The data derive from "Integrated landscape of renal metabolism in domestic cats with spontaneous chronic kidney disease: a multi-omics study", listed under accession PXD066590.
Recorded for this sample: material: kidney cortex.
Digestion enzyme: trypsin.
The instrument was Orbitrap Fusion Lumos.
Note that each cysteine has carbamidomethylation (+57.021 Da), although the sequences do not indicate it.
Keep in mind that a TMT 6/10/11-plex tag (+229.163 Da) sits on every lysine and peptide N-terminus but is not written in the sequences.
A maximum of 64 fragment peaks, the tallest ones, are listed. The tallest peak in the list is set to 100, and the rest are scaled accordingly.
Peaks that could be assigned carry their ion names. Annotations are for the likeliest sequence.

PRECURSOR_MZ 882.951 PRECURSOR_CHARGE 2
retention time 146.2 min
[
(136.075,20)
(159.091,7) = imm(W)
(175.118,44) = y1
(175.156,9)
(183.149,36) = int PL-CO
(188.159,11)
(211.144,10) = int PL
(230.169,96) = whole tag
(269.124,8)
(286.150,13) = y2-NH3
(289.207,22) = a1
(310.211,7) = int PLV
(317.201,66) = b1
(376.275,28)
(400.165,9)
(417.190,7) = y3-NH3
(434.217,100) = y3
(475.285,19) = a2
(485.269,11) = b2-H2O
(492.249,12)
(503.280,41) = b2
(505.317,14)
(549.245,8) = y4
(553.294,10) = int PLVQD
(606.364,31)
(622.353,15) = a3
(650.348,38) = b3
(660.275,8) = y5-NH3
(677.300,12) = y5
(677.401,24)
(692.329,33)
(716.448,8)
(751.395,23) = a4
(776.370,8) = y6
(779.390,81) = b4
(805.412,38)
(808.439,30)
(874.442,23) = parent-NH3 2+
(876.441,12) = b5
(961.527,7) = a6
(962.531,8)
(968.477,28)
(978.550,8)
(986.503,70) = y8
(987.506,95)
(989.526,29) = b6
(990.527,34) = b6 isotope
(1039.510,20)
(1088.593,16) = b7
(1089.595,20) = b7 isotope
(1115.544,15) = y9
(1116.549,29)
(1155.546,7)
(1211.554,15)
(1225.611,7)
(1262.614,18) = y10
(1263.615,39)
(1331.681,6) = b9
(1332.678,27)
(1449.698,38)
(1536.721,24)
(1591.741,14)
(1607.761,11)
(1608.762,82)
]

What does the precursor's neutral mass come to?
1763.887 Da. Working: subtract the proton mass 1.00728 from the m/z, then multiply by 2.

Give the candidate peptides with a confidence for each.
SWFEPLVQDMQR [99%]

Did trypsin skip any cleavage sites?
Zero.

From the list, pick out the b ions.
b1, b2, b3, b4, b5, b6, b7 and b9.

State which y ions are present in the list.
y1, y3, y4, y5, y6, y8, y9 and y10.

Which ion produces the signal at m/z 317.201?
What appears at m/z 317.201 is b1, namely the first residue (S), charge 1+.